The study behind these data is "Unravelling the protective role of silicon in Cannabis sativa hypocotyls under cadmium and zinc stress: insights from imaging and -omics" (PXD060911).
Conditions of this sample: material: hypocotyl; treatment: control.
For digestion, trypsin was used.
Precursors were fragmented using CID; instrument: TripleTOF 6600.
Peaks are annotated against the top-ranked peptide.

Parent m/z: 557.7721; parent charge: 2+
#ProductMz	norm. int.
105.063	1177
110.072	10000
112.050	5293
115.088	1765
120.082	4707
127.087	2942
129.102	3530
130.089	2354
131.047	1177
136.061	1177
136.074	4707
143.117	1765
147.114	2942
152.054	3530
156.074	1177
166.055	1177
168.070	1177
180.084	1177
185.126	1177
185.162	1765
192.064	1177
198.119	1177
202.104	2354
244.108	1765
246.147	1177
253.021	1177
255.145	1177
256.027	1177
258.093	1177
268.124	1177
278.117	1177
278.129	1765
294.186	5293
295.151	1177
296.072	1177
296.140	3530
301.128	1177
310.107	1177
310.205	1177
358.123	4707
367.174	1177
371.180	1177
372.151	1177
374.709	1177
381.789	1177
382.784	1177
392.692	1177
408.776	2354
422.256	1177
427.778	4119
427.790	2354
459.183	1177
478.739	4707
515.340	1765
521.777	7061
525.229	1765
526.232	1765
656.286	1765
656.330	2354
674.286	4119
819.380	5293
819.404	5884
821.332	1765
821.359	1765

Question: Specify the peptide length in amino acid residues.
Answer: 9 residues.

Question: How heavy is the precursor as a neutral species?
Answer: First m/z − 1.00728, then × 2: 1113.530 Da.

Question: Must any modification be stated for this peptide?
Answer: None to report.

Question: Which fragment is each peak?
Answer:
y1 +K	147.114
y2 +F	294.186
y5 +SQF	656.330
y6 +Y	819.404
y7^2+ +H	478.739
b3 +ASH	296.140
b6 +YSQ	674.286
b7 +F	821.359
y1-H2O	129.102
y1-NH3	130.089
b3-H2O	278.129
b6-H2O	656.286
internal YSQF	526.232
H immonium	110.072
F immonium	120.082
Y immonium	136.074

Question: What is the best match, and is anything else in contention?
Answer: ASHYSQFFK
Confidence in the match: 0.98
Lower-ranked matches: nothing close